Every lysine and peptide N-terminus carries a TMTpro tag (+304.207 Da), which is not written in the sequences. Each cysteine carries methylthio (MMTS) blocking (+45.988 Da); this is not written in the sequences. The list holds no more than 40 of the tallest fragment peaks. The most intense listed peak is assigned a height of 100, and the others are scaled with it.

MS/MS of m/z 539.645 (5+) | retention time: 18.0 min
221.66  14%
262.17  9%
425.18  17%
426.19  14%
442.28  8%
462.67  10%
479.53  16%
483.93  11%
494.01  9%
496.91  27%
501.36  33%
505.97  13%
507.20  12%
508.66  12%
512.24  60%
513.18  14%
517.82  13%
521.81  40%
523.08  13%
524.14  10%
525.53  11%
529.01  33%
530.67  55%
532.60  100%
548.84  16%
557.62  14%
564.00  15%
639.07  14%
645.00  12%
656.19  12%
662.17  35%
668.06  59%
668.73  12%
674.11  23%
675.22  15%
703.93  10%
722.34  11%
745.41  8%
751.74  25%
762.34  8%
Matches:
1) HGSGSGHSSSHGQHGSGSSYSYSR (prob. 99%)
Molecular formula: C103[13C]7H161N37[15N]2O41 | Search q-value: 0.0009 | Source protein: Hornerin (HRNR, Q86YZ3) | Location: 312-335 | Measured neutral mass: 2693.189 Da | Order not shown by the fragments: G2-H7, S8-H11, G12-S18, S19-Y20, S23-R24
Fragment assignments: 221.66 is b(1)^2, 262.17 is y(2), 425.18 is y(3), 442.28 is b(1), 462.67 is b(7)^2, 512.24 is y(4), 513.18 is y(4) isotope, 662.17 is b(11)^2, 762.34 is y(6)

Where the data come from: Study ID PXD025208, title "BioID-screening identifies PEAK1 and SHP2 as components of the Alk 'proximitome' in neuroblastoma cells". The sample was obtained from Homo sapiens. Experimental condition: strain: neuroblastoma cell line expressing inducible ALK-BirA*; material: cells; extract: streptavidin pull-down of biotinylated proteins. Proteins were cut into peptides with trypsin. The mass spectrometer used was Orbitrap Fusion Lumos, with CID as the fragmentation method. Low-resolution MS/MS; allow 0.5 m/z on fragment masses.